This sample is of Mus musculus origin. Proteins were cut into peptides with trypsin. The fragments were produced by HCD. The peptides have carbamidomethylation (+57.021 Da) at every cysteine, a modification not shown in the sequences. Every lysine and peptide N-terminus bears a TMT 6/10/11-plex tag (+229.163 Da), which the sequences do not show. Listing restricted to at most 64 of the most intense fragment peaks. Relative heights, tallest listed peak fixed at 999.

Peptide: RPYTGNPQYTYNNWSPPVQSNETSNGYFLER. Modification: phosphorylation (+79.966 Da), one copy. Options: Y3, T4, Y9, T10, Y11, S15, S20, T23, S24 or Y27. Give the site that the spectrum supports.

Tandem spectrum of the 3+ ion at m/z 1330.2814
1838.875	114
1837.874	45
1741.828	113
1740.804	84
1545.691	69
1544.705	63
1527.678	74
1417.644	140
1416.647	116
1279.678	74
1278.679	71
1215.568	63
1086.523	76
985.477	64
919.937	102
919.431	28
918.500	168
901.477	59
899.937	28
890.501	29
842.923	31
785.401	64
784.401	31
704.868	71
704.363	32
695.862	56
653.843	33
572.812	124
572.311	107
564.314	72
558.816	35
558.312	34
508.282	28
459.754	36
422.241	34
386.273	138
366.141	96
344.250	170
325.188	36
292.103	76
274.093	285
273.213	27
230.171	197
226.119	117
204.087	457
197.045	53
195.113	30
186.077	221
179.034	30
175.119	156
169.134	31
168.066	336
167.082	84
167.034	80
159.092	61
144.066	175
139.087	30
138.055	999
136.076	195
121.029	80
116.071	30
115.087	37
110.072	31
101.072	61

The modification is placed on S15, which gives RPYTGNPQYTYNNWS[+79.9663]PPVQSNETSNGYFLER. S15 fits b12^2 at 842.923 and b13^2 at 899.937; the alternative, Y11, fails to. S15, not T10, is consistent with b10^2 at 704.363, b12^2 at 842.923 and b13^2 at 899.937. y12 at 1416.647, y13 at 1544.705 and y15 at 1740.804 can be explained by S15 but not by S20.

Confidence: 98%
Annotation:
ion	m/z
cleaved tag	230.171
immonium Y	136.076
b6	918.500
y1	175.119
y12 M+1	1417.644
b1	386.273
b8^2 M+1	572.812
y12	1416.647
b8^2	572.311
y15	1740.804
y9	1086.523
y13-NH3	1527.678
y4	564.314
y8	985.477
y13	1544.705
y10	1215.568
immonium Q	101.072
immonium W	159.092
b6-NH3	901.477
y16	1837.874
b6^2	459.754
internal PVQ	325.188
internal PPVQ	422.241
b9^2	653.843
b10^2	704.363
y6	784.401
b12^2	842.923
a6	890.501
b13^2	899.937
y16^2	919.431
b7^2	508.282